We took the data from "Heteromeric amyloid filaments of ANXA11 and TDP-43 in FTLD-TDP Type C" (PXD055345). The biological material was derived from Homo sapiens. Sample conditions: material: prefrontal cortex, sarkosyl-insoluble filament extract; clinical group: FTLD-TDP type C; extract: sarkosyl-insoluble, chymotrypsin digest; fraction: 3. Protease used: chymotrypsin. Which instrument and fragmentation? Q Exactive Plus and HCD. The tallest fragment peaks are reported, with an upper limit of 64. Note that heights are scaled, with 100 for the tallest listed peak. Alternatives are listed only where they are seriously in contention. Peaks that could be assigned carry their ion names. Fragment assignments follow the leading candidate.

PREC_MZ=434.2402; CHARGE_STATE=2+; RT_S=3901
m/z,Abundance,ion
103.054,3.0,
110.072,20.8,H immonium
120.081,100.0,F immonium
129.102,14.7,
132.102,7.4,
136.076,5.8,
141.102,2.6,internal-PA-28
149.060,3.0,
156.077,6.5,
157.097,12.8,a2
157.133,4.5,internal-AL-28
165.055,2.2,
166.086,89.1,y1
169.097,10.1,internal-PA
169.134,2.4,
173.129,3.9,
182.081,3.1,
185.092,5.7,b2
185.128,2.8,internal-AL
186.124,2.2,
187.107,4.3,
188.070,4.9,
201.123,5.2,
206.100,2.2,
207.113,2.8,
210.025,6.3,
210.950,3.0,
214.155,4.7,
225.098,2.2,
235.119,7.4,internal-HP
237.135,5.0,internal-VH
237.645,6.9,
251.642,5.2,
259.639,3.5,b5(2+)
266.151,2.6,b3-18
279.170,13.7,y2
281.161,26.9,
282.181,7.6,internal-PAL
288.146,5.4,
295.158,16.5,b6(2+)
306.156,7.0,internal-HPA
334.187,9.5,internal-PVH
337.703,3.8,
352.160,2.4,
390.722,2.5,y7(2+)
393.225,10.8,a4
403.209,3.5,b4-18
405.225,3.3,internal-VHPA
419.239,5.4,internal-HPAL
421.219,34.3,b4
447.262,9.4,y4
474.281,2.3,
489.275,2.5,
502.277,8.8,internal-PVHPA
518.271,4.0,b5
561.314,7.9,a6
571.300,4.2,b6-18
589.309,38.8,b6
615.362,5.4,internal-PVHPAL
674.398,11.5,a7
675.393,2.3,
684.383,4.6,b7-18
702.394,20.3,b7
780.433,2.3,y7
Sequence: SPVHPALF
Chance of being right: 0.99
Mods: none | Elemental formula: C42H62N10O10 | Theoretical neutral mass: 866.4650 Da | Cleavages seen: 6 of 7 | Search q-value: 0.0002 | Source protein: Cytoplasmic dynein 1 intermediate chain 1 (DYNC1I1, O14576) | Organism: Homo sapiens